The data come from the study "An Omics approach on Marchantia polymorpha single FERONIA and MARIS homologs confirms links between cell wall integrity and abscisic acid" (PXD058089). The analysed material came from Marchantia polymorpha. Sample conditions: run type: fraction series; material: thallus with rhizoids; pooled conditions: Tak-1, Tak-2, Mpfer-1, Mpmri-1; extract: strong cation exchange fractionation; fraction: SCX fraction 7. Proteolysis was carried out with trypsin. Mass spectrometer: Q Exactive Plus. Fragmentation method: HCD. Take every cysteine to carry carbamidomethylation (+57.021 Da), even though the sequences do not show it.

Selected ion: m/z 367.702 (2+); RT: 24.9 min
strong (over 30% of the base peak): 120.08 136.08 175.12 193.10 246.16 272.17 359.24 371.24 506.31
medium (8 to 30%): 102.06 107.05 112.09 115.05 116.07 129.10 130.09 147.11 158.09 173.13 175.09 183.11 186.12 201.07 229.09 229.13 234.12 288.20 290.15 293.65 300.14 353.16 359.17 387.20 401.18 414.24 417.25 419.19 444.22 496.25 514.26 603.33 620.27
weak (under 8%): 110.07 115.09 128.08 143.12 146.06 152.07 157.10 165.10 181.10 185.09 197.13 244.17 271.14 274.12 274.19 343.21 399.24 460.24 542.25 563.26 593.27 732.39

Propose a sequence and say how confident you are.
GGNFIAR [0.85] / GGNFLAR [0.15]

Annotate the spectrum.
ion	m/z
y(1)	175.12
y(2)	246.16
y(3)	359.24
immonium F	120.08
y(4)	506.31
b(2)	115.05
y(1)-NH3	158.09
b(3)	229.09
immonium R-NH3	112.09
y(5)-NH3	603.33
y(2)-NH3	229.13

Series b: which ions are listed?
b2 and b3.

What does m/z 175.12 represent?
The peak at m/z 175.12 is y(1): the last residue (R), charge 1+.